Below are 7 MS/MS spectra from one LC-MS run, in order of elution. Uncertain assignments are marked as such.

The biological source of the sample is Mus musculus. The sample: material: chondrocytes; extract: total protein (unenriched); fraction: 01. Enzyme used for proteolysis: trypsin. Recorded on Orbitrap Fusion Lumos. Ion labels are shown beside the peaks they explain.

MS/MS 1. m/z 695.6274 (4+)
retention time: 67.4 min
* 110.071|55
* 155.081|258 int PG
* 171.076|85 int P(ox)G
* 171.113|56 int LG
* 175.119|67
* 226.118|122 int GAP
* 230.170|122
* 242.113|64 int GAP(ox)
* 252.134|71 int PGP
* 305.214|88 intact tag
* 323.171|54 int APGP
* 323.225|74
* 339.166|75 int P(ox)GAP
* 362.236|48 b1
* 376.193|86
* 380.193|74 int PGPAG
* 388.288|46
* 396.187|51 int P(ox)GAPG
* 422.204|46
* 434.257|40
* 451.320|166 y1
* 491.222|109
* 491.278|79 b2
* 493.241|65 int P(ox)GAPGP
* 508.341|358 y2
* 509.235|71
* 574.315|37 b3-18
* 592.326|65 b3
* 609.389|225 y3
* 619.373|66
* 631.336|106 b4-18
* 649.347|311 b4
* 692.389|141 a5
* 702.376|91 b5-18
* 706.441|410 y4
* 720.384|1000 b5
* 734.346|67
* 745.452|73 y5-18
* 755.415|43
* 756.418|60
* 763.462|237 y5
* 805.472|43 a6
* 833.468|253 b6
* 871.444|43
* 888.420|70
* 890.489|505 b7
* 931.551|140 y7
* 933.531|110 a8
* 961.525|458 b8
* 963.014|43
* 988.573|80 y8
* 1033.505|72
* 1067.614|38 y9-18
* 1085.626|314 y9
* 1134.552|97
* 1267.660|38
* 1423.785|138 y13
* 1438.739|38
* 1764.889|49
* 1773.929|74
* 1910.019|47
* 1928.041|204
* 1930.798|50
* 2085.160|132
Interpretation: (tmtpro)-GETGALGAP(ox)GAPGPPGSPGPAGPTGK(tmtpro) (35%); or (tmtpro)-GETGALGAPGAP(ox)GPPGSPGPAGPTGK(tmtpro) (25%); or (tmtpro)-GETGALGAPGAPGPP(ox)GSPGPAGPTGK(tmtpro) (10%)

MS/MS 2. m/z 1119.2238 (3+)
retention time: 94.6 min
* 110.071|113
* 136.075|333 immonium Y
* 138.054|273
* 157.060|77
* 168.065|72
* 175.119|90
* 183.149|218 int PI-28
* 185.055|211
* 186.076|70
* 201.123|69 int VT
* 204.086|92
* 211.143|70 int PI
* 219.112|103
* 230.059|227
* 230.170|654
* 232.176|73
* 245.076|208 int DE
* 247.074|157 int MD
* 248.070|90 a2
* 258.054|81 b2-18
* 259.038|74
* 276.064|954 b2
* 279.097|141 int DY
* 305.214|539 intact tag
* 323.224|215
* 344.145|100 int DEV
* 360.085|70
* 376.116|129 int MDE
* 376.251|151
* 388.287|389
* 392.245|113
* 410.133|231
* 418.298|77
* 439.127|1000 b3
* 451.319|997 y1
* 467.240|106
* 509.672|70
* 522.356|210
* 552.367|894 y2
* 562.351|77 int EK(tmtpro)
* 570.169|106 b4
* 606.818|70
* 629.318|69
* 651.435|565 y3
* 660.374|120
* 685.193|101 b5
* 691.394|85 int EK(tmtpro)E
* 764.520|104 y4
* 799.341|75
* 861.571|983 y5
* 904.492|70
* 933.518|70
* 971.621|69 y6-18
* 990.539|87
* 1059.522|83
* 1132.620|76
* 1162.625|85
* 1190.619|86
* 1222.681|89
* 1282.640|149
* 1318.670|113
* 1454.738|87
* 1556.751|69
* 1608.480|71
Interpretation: C(cam)DYMDEVTYGELEK(tmtpro)EEAQPIVTK(tmtpro) (90%)
Elemental formula: C134[13C]14H233N29[15N]4O50S2
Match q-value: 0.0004

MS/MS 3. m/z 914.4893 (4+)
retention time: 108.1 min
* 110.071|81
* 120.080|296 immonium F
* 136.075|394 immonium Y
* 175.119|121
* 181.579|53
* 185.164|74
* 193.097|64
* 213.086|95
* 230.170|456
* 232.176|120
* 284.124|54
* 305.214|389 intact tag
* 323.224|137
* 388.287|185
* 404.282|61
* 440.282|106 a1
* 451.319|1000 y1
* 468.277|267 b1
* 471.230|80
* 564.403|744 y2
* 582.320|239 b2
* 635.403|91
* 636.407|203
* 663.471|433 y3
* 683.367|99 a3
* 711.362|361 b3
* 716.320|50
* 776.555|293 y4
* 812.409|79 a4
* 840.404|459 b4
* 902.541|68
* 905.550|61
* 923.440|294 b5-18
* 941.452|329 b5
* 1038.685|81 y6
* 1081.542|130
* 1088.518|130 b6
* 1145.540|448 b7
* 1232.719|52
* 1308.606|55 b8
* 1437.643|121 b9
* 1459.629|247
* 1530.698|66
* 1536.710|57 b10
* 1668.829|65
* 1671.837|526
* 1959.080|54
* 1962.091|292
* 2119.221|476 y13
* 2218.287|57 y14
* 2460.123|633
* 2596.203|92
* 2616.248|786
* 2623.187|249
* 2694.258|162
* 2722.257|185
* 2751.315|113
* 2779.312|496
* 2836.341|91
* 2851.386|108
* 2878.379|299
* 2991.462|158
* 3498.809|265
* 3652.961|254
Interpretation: (tmtpro)-YNEETFGYEVPVK(tmtpro)EEGDYVLVLK(tmtpro) with a sodium ion in place of a proton (+21.982 Da); the site is not settled (90%)

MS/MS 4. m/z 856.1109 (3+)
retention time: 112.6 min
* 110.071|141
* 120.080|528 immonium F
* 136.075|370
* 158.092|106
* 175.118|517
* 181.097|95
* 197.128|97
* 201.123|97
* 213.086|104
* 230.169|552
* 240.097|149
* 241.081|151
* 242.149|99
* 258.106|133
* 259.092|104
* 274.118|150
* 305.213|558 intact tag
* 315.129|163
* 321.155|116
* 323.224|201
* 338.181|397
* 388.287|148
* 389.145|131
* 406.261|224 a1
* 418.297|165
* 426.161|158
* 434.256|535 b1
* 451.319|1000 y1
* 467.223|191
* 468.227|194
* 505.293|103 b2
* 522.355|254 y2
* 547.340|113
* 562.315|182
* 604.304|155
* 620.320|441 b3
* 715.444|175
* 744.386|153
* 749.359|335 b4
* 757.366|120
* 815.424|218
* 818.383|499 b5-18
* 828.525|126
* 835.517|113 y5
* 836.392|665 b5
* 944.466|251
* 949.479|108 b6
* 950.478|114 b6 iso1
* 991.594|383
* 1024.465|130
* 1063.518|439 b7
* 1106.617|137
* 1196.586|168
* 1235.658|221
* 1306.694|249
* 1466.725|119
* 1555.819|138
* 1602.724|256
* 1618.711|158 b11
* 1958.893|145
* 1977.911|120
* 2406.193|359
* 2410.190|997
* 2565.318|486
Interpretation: (tmtpro)-EADESLNFEEQILEAAK(tmtpro) + a sodium ion in place of a proton (+21.982 Da) (site open) (90%)

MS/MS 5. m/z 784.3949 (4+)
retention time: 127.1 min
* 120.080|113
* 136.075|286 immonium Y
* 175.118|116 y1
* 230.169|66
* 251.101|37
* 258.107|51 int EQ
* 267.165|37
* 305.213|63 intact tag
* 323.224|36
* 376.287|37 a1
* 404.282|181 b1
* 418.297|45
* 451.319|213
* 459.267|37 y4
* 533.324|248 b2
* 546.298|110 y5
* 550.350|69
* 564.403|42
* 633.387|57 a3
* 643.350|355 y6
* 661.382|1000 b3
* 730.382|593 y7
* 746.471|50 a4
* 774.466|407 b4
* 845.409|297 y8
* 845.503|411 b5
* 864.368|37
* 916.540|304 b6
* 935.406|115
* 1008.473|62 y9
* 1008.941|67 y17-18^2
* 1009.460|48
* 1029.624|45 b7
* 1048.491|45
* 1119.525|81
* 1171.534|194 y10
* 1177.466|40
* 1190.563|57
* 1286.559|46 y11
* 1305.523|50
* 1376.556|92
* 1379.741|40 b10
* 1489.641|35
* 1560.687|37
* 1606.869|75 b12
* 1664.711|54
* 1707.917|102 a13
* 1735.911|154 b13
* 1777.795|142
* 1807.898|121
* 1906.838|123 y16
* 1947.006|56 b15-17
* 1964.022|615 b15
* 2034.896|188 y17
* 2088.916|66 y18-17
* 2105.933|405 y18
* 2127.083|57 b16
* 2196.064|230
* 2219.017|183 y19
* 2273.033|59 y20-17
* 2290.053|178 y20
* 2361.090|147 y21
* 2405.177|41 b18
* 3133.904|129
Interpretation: (tmtpro)-VEQIAAIAQELNELDYYDSPSVNAR with a sodium ion in place of a proton (+21.982 Da) (unlocalised) (90%)

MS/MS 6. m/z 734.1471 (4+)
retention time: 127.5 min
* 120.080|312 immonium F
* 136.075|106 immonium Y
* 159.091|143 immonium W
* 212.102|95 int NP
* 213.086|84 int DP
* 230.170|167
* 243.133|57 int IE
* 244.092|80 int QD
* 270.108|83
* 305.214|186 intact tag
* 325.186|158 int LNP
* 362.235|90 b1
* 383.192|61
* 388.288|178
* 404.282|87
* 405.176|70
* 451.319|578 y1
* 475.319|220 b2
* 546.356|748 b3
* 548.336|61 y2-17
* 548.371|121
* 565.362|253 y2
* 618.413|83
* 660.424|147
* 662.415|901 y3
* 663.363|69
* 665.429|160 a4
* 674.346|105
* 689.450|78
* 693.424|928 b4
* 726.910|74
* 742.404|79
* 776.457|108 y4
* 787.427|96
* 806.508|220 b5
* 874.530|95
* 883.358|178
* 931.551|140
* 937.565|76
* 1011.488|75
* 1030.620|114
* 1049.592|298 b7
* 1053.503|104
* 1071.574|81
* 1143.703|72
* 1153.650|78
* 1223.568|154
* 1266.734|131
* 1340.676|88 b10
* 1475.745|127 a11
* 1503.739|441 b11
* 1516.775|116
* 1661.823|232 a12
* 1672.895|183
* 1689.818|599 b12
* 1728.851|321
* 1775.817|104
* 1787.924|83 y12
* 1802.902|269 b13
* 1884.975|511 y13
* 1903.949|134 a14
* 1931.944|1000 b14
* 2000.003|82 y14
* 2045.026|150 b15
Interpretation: (tmtpro)-GLAFIQDPDGYWIEILNPNK(tmtpro) and a sodium ion in place of a proton (+21.982 Da), position not fixed by the fragments (90%)

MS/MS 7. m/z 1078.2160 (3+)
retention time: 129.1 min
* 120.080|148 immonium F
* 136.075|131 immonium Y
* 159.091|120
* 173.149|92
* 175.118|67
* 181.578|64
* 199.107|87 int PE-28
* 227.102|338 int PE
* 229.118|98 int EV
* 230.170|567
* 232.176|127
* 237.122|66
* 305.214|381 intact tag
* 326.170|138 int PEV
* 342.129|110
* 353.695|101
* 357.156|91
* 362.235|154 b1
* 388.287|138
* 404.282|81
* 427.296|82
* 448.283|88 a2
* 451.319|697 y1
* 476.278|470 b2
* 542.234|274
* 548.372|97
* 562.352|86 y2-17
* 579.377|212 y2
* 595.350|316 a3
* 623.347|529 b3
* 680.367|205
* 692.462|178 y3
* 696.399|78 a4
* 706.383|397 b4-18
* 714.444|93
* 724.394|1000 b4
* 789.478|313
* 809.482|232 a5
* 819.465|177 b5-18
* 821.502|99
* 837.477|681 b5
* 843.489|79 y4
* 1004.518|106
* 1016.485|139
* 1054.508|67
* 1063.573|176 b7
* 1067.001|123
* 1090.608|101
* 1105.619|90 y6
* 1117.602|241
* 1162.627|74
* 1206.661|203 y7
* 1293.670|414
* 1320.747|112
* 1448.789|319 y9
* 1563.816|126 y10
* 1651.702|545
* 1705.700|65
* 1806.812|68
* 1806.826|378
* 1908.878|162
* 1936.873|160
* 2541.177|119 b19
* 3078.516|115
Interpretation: (tmtpro)-GNFTLPEVAEC(cam)FDEITYVELQK(tmtpro) + a sodium ion in place of a proton (+21.982 Da) (site open) (90%)